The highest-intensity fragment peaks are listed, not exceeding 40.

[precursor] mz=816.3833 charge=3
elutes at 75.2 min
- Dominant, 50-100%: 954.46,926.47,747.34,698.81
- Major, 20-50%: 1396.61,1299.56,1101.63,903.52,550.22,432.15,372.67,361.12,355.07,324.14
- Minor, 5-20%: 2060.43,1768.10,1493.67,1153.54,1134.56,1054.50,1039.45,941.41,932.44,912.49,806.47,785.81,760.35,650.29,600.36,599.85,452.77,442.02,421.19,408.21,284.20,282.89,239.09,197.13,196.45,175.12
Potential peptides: {"RDDYPPPLPPPYSDNESVSSSK": 0.90}
Chemical formula: C107H159N27O39
Precursor error: -0.3 ppm
Intensity explained: 57%
Backbone bonds with an ion: 9 of 21
Protein match: Lipolysis stimulated lipoprotein receptor (lsr, A0A671Y9D8)
Protein positions: 589-610
Peak annotations:
* 954.46 = b_8
* 747.34 = y_14(2+)
* 698.81 = y_13(2+)
* 926.47 = a_8
* 324.14 = b_5(2+)
* 550.22 = b_4
* 1396.61 = y_13
* 1299.56 = y_12
* 372.67 = b_6(2+)
* 1039.45 = y_10
* 1493.67 = y_14
* 421.19 = b_7(2+)
* 650.29 = y_12(2+)
* 408.21 = y_4

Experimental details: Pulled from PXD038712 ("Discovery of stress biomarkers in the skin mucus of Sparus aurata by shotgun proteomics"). Source organism: Sparus aurata. Digestion was done with trypsin. Tandem mass spectra were obtained on Q Exactive.